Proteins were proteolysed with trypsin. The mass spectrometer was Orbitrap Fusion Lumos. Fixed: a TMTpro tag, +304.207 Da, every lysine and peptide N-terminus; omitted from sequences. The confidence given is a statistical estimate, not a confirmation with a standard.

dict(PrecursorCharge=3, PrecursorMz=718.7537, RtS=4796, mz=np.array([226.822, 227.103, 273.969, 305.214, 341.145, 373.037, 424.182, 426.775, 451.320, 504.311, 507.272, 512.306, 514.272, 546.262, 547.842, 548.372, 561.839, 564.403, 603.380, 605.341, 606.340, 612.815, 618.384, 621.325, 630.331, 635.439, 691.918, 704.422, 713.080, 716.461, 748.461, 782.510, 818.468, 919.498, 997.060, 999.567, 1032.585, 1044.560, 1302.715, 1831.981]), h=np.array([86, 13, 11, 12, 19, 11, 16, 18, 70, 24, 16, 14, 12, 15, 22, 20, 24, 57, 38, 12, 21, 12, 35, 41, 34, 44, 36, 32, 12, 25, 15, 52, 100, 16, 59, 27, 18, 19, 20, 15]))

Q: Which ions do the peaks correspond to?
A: {"b_7++": 691.92, "b_6++": 618.38, "b_5++": 561.84, "y_12": 1302.72, "y_9": 1032.59, "b_2++": 426.78, "y_8": 919.50, "b_8++": 748.46, "y_5": 546.26, "b_4++": 512.31, "precursor-NH3+++": 713.08, "tag ion": 305.21}

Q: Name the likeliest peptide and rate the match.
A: KDNGVLFLIAANDR (confidence 0.99)